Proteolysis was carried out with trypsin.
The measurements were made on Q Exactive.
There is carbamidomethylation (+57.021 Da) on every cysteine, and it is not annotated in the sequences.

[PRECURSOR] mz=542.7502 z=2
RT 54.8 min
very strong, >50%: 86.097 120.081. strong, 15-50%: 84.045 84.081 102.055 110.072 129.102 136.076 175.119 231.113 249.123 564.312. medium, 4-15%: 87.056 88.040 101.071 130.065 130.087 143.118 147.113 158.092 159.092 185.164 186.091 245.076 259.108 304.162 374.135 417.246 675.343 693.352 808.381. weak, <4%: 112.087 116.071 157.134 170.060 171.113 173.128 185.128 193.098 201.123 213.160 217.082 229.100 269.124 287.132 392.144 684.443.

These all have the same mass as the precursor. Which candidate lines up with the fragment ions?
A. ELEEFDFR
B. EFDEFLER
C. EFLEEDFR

Best fit: B
Series b and y, matched ions: 1 for A, 7 for B and 2 for C.

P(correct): 99%
Identified fragments: 86.10 (imm L/I), 120.08 (imm F), 175.12 (y1), 84.05 (imm E-H2O), 102.06 (a1), 564.31 (y4), 249.12 (a2), 245.08 (int. DE), 417.25 (y3), 808.38 (y6), 259.11 (b2-H2O), 304.16 (y2), 88.04 (imm D), 693.35 (y5), 158.09 (y1-NH3), 675.34 (y5-H2O), 374.14 (b3-H2O), 217.08 (int. DE-CO), 112.09 (imm R-NH3), 392.14 (b3), 287.13 (y2-NH3)